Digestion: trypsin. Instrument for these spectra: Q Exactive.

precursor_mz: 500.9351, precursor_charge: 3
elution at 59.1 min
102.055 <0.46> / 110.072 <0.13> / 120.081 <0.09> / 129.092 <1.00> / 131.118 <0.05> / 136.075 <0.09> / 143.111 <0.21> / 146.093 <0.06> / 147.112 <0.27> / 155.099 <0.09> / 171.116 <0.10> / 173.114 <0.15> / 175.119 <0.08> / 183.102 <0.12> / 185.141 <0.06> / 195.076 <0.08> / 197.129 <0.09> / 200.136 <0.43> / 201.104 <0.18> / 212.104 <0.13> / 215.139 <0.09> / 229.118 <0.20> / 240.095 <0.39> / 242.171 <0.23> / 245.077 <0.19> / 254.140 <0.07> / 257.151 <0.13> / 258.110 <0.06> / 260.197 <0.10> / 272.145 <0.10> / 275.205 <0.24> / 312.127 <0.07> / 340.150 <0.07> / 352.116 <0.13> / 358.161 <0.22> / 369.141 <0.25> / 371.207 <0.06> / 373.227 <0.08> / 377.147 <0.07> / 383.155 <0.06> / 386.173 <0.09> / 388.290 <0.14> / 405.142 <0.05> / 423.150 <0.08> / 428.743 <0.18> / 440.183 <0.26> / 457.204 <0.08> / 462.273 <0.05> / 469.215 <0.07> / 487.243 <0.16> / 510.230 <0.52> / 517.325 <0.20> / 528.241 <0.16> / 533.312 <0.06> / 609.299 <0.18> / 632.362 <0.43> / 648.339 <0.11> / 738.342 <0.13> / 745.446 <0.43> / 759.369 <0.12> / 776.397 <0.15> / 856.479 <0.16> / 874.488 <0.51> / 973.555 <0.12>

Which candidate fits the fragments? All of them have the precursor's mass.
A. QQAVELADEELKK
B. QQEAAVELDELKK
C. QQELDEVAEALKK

B: QQEAAVELDELKK. b and y ions matched in the spectrum: 4 for A, 10 for B and 4 for C.

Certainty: 0.99
Assignments:
| m/z | ion |
|---|---|
| 102.055 | E immonium |
| 147.112 | y1 |
| 229.118 | internal-VE |
| 240.095 | b2-NH3 |
| 245.077 | internal-DE |
| 258.110 | internal-QE |
| 275.205 | y2 |
| 340.150 | internal-ELD-H2O |
| 358.161 | internal-ELD |
| 369.141 | b3-NH3 |
| 373.227 | y6^2+ |
| 388.290 | y3 |
| 428.743 | y7-H2O^2+ |
| 440.183 | b4-NH3 |
| 457.204 | b4 |
| 510.230 | b5-H2O |
| 528.241 | b5 |
| 609.299 | b6-H2O |
| 632.362 | y5 |
| 738.342 | b7-H2O |
| 745.446 | y6 |
| 856.479 | y7-H2O |
| 874.488 | y7 |
| 973.555 | y8 |